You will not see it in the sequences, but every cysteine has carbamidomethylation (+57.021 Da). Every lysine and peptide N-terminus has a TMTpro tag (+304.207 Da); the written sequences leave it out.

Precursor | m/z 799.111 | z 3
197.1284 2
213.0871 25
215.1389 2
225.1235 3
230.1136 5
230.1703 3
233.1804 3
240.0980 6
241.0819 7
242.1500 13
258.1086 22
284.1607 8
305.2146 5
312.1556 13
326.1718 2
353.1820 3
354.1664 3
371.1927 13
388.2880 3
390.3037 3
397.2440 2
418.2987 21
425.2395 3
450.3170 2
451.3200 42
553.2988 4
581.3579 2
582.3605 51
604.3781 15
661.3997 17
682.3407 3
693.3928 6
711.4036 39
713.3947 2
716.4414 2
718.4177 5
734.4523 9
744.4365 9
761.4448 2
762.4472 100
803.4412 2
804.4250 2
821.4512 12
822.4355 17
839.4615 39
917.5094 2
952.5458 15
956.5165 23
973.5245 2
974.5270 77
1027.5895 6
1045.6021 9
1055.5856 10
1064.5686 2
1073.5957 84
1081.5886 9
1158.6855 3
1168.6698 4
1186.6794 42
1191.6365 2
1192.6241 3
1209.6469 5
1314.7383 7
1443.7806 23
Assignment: LWGTPDVIQEIQEMK - 99%
Modifications: only the fixed ones; Molecular formula: C96[13C]14H177N21[15N]4O31S; Share of listed intensity explained: 93%; Species: Rattus norvegicus
Marked peaks: [(451.3200, "y1"), (582.3605, "y2"), (711.4036, "y3"), (839.4615, "y4"), (952.5458, "y5"), (1081.5886, "y6"), (1209.6469, "y7"), (418.2987, "b1"), (604.3781, "b2"), (661.3997, "b3"), (762.4472, "b4"), (974.5270, "b6"), (1073.5957, "b7"), (1186.6794, "b8"), (1314.7383, "b9"), (1443.7806, "b10"), (693.3928, "y3-H2O"), (821.4512, "y4-H2O"), (822.4355, "y4-NH3"), (1064.5686, "y6-NH3"), (1191.6365, "y7-H2O"), (1192.6241, "y7-NH3"), (744.4365, "b4-H2O"), (956.5165, "b6-H2O"), (1055.5856, "b7-H2O"), (1168.6698, "b8-H2O"), (390.3037, "a1"), (734.4523, "a4"), (1045.6021, "a7"), (1158.6855, "a8"), (213.0871, "internal PD"), (230.1136, "internal QE-CO"), (240.0980, "internal QE-H2O"), (242.1500, "internal IQ"), (258.1086, "internal QE"), (312.1556, "internal PDV"), (353.1820, "internal IQE-H2O"), (371.1927, "internal IQE"), (425.2395, "internal PDVI"), (553.2988, "internal PDVIQ"), (682.3407, "internal PDVIQE"), (305.2146, "tag ion")]

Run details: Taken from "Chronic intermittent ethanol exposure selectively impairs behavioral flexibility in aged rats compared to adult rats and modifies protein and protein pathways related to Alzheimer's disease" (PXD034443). The specimen is from Rattus norvegicus. Sample details: material: hippocampus; time: aged (70 weeks old at start); tmt mix: ethanol gavage and water gavage rats; fraction: 7. Digest: trypsin. Acquired on Q Exactive HF.